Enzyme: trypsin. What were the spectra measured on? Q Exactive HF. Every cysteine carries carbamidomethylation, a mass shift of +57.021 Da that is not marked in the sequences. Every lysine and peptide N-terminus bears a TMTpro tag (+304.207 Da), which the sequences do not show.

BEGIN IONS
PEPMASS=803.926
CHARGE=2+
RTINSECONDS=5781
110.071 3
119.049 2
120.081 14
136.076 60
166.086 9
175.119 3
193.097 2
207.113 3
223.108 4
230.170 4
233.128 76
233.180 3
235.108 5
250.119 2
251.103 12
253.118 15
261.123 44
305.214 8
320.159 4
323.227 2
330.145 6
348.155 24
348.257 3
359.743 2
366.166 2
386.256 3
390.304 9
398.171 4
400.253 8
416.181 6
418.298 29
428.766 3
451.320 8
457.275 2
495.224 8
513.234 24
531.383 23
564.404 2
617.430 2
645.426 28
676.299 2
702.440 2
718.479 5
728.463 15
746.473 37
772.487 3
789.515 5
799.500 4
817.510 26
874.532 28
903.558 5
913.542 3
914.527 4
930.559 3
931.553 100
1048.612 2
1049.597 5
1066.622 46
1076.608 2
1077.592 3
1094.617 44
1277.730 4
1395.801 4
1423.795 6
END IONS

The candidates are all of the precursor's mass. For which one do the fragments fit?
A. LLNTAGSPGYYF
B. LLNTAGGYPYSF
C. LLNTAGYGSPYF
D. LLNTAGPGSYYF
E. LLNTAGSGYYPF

B - LLNTAGGYPYSF. Tally of matched b and y ions: 7 for A, 13 for B, 9 for C, 7 for D and 7 for E.

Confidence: 99%
Peak labels:
immonium F	120.081
immonium Y	136.076
y_1	166.086
internal YS-CO	223.108
internal YP-CO	233.128
y_2-H2O	235.108
internal YS	251.103
y_2	253.118
internal YP	261.123
tag ion	305.214
internal PYS-H2O	330.145
internal PYS	348.155
a_1	390.304
y_3-H2O	398.171
y_3	416.181
b_1	418.298
y_4-H2O	495.224
y_4	513.234
b_2	531.383
a_3	617.430
b_3	645.426
y_5	676.299
a_4	718.479
b_4-H2O	728.463
b_4	746.473
a_5	789.515
b_5-H2O	799.500
b_5	817.510
b_6	874.532
a_7	903.558
b_7-H2O	913.542
b_7-NH3	914.527
b_7	931.553
a_8	1066.622
b_8-H2O	1076.608
b_8-NH3	1077.592
b_8	1094.617